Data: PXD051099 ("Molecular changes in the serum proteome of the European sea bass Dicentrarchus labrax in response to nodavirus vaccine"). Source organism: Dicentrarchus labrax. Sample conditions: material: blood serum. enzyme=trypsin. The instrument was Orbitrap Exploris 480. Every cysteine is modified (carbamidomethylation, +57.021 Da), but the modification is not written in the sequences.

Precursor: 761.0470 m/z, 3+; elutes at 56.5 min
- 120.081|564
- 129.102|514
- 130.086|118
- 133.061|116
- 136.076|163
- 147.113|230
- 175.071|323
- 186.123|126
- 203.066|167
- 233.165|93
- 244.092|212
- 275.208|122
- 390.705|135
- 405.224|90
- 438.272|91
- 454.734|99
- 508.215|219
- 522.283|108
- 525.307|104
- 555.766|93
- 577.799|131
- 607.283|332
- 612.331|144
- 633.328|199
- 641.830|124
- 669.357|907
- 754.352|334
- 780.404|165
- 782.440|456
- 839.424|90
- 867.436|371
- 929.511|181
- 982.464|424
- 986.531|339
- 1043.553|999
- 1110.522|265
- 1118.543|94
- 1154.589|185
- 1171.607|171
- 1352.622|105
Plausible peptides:
- DSPAHVFLDQQGGFIGSSYKK 0.99
PTMs: none | Calculated monoisotopic mass: 2280.1175 Da | Error: +0.7 ppm | Explained intensity: 88% | Source protein: Hephaestin (cp, A0A8C4EIT7) | Protein positions: 746-766 | Precursor neutral mass: 2280.119 Da | Termini: one end was not made by the enzyme | Order not fixed by the main ion series: D1-S2, P3-H5
Fragment matches:
120.08	immonium F
129.10	y1-H2O
130.09	y1-NH3
136.08	immonium Y
147.11	y1
175.07	a2
203.07	b2
244.09	int. DQ
275.21	y2
405.22	int. PAHV
438.27	y3
508.22	b5
522.28	y10 2+
525.31	y4
555.77	b10 2+
577.80	y11-NH3 2+
607.28	b6
612.33	y5
641.83	y12-NH3 2+
669.36	y6
754.35	b7
782.44	y7
867.44	b8
929.51	y8
982.46	b9
986.53	y9
1043.55	y10
1110.52	b10
1154.59	y11-NH3
1171.61	y11
1352.62	b13